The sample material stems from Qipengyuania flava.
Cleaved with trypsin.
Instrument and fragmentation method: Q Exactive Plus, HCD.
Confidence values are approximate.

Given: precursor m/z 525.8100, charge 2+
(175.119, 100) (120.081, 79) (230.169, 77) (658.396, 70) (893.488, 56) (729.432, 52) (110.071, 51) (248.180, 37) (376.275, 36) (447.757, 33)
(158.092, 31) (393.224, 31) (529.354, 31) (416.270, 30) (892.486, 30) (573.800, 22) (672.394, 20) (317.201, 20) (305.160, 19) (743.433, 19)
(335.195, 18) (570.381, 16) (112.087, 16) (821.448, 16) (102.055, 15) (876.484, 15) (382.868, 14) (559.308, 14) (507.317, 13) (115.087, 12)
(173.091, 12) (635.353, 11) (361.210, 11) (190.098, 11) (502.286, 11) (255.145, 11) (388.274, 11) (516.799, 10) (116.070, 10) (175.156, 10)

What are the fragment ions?
175.119	y1 +R
393.224	y3 +AF
635.353	y5 +IE
317.201	b1 +(+229.16)-S
416.270	b2 +V
529.354	b3 +I
658.396	b4 +E
729.432	b5 +A
158.092	y1-NH3
305.160	y2-NH3
388.274	a2
102.055	imm(E)
112.087	imm(R-NH3)
120.081	imm(F)
230.169	cleaved tag

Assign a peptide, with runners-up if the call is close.
1. (+229.16)-SVIEAFR (prob. 99%)

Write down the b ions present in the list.
b1, b2, b3, b4 and b5.